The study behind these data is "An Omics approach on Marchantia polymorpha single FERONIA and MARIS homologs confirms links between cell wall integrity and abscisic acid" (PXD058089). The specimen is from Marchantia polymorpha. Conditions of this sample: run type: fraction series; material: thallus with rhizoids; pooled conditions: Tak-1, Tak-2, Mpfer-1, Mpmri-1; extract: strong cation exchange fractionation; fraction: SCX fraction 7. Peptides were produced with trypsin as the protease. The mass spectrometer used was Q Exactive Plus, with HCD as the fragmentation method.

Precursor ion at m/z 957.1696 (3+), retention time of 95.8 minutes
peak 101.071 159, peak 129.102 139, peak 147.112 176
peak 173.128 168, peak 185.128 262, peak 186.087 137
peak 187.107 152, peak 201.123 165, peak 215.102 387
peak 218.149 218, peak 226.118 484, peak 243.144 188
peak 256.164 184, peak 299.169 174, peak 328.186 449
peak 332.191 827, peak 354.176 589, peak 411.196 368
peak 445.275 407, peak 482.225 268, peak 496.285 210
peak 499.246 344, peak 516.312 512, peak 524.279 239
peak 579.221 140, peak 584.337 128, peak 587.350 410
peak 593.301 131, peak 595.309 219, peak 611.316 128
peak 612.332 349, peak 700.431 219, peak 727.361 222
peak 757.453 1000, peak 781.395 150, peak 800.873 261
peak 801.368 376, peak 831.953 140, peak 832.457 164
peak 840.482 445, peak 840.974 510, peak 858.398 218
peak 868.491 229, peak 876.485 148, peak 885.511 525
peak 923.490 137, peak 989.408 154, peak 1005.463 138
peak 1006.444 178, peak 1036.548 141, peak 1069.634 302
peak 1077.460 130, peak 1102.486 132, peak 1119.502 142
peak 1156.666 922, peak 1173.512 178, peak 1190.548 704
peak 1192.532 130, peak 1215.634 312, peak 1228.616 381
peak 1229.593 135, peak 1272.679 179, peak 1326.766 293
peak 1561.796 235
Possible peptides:
- IAAENIDMFNAPQQGISIAQGLAAINAK, probability 99%
Intensity explained: 68% | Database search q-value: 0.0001 | Protein's organism: Marchantia polymorpha
Peak identities:
y1: 147.112
y2: 218.149
y3: 332.191
y4: 445.275
y5: 516.312
y6: 587.350
y7: 700.431
y8: 757.453
y9: 885.511
y11: 1069.634
y12: 1156.666
y14: 1326.766
b2: 185.128
b3: 256.164
b5: 499.246
b6: 612.332
b7: 727.361
b8: 858.398
b9: 1005.463
b10: 1119.502
b11: 1190.548
y1-H2O: 129.102
y2-NH3: 201.123
y9-NH3: 868.491
y17-NH3^2+: 831.953
b5-NH3: 482.225
b6-NH3: 595.309
b10-NH3: 1102.486
b11-NH3: 1173.512
a6: 584.337
NA internal: 186.087
PQ internal: 226.118
QGI internal: 299.169
PQQ internal: 354.176
NAPQ internal: 411.196
PQQGI internal: 524.279
PQQGIS internal: 611.316
imm. Q: 101.071
y17-NH3^2+ M+1: 832.457